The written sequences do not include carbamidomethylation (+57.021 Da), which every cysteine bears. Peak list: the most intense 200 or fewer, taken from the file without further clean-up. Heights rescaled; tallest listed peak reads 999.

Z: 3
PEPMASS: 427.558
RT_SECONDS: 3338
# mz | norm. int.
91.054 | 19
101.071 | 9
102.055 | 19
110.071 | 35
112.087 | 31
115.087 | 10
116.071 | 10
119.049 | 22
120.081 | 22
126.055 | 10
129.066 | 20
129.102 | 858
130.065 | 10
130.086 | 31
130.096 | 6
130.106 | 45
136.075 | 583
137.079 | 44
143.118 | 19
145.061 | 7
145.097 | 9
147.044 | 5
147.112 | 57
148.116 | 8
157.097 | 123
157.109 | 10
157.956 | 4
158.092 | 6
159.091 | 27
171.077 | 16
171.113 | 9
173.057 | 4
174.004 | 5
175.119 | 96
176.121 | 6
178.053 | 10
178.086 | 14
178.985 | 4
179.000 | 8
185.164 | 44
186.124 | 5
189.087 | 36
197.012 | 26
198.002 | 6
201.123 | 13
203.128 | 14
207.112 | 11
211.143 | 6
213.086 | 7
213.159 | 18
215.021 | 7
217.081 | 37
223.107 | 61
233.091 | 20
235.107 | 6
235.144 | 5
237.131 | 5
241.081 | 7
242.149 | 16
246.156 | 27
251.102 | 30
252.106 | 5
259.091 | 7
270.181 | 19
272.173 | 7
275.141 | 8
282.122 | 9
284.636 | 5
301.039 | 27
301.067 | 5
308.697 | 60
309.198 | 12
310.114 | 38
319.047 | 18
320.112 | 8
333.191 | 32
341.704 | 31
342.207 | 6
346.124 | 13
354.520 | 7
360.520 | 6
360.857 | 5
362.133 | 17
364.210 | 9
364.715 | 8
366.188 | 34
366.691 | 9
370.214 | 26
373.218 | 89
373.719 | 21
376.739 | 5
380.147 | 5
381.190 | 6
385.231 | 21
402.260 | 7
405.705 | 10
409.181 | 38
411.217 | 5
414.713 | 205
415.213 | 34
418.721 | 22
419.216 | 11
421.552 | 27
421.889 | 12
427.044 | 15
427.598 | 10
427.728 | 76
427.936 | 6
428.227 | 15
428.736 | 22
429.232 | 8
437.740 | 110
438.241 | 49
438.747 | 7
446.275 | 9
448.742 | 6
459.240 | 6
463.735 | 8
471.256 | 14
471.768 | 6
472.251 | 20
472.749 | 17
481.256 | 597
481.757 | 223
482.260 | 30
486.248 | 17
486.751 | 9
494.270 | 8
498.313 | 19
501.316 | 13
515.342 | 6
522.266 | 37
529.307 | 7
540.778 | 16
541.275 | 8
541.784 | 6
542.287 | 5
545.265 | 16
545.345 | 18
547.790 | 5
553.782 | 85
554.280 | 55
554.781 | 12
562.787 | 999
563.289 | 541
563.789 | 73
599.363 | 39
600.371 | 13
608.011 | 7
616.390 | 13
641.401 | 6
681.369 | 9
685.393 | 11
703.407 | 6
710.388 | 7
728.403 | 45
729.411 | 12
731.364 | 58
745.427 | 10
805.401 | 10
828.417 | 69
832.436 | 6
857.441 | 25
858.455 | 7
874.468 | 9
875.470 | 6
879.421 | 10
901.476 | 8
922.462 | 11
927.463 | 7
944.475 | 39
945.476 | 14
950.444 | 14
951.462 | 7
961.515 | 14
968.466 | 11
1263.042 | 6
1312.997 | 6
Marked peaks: 175.12 [y1 +R], 246.16 [y2 +A], 402.26 [y3 +R], 515.34 [y4 +L], 616.39 [y5 +T], 308.70 [y5++], 745.43 [y6 +E], 373.22 [y6++], 874.47 [y7 +E], 437.74 [y7++], 481.26 [y8++ +S], 562.79 [y9++ +Y], 157.10 [b2 +GV], 553.78 [b10++], 157.11 [y1-H2O], 158.09 [y1-NH3], 385.23 [y3-NH3], 498.31 [y4-NH3], 599.36 [y5-NH3], 728.40 [y6-NH3], 364.21 [y6-H2O++], 857.44 [y7-NH3], 944.48 [y8-NH3], 472.25 [y8-H2O++], 545.27 [b10-NH3++], 129.10 [a2], 421.55 [parent-H2O+++], 189.09 [internal SE-CO], 217.08 [internal SE], 223.11 [internal YS-CO], 233.09 [internal YS-H2O], 241.08 [internal EE-H2O], 251.10 [internal YS], 259.09 [internal EE], 346.12 [internal SEE], 362.13 [internal YSE-H2O], 380.15 [internal YSE], 102.06 [imm(E)], 112.09 [imm(R-NH3)], 136.08 [imm(Y)], 137.08 [imm(Y) M+1], 176.12 [y1 M+1], 252.11 [internal YS M+1], 309.20 [y5++ M+1], 364.72 [y6-H2O++ M+1], 373.72 [y6++ M+1], 421.89 [parent-H2O+++ M+1], 438.24 [y7++ M+1], 472.75 [y8-H2O++ M+1], 481.76 [y8++ M+1], 482.26 [y8++ M+2], 554.28 [b10++ M+1], 554.78 [b10++ M+2], 563.29 [y9++ M+1], 563.79 [y9++ M+2], 600.37 [y5-NH3 M+1], 729.41 [y6-NH3 M+1], 875.47 [y7 M+1], 945.48 [y8-NH3 M+1]
Top hit: GVYSEETLRAR
Reliability: 0.99
Chemical formula: C54H89N17O19; Calculated mass: 1279.6521 Da; Measured neutral mass: 1279.652 Da

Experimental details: Organisms in this study: Homo sapiens and Mus musculus. Proteolysis was carried out with trypsin. Mass spectrometer: Q Exactive.